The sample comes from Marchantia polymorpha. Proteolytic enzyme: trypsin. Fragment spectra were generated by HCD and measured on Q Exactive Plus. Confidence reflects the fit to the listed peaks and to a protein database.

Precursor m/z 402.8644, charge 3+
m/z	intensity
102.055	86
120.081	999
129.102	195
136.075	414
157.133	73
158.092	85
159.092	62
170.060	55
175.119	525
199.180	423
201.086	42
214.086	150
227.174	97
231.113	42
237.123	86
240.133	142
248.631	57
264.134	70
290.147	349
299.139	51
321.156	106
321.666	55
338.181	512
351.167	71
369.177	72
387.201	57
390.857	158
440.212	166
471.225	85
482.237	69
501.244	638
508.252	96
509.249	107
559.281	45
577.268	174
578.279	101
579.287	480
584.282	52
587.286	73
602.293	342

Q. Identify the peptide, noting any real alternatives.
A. EKEAFTYYR 0.99

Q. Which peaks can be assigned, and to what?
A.
ion	m/z
a1	102.06
F immonium	120.08
Y immonium	136.08
y1-NH3	158.09
y1	175.12
int(EA)	201.09
b2-H2O	240.13
y2-NH3	321.16
y2	338.18
b3-H2O	369.18
b4-H2O	440.21
y3	501.24
y4-H2O	584.28
b5-H2O	587.29
y4	602.29

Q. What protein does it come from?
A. Photosystem I assembly protein Ycf3 (ycf3, P12202), residues 32 to 40.

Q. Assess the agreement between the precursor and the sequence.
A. Computed m/z 402.8645, giving -0.3 ppm error.